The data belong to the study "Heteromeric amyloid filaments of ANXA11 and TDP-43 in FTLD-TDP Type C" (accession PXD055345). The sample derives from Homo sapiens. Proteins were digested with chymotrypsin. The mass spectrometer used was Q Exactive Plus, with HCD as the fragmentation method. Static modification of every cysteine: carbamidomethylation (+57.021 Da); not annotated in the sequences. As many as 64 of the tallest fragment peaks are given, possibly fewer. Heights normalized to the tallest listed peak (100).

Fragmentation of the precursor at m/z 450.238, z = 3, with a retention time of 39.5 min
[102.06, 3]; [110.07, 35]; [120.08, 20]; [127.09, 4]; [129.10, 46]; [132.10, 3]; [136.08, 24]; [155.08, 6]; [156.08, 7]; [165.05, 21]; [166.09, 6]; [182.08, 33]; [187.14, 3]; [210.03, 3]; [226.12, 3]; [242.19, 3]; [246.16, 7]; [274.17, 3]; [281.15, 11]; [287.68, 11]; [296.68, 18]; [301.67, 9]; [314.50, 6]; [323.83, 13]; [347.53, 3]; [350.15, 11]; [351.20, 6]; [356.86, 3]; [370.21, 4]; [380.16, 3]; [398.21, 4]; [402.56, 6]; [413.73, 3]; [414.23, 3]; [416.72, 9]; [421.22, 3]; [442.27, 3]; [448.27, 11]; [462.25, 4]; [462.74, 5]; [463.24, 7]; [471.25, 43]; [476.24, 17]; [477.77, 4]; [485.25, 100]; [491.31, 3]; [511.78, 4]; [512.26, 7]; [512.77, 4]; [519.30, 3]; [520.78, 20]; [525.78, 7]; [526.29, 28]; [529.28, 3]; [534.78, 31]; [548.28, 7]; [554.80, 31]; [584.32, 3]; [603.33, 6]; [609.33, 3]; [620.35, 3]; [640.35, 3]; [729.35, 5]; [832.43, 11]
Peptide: RKSFTPDHVVY, probability 98%
Elemental formula: C62H93N17O17; Monoisotopic mass: 1347.6935 Da; Intensity explained: 47%; Bonds covered: 6 of 10; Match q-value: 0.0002; Organism: Homo sapiens; Neutral mass: 1347.692 Da; Order not shown by the fragments: R1-F4, P6-D7
Peak identities: 110.07 -> H immonium | 120.08 -> F immonium | 136.08 -> Y immonium | 182.08 -> y1 | 281.15 -> y2 | 301.67 -> b5-H2O++ | 350.15 -> internal PDH | 416.72 -> b7++ | 476.24 -> b8-H2O++ | 485.25 -> b8++ | 491.31 -> a4 | 519.30 -> b4 | 525.78 -> b9-H2O++ | 534.78 -> b9++ | 548.28 -> internal PDHVV | 584.32 -> b10++ | 620.35 -> b5 | 729.35 -> y6 | 832.43 -> b7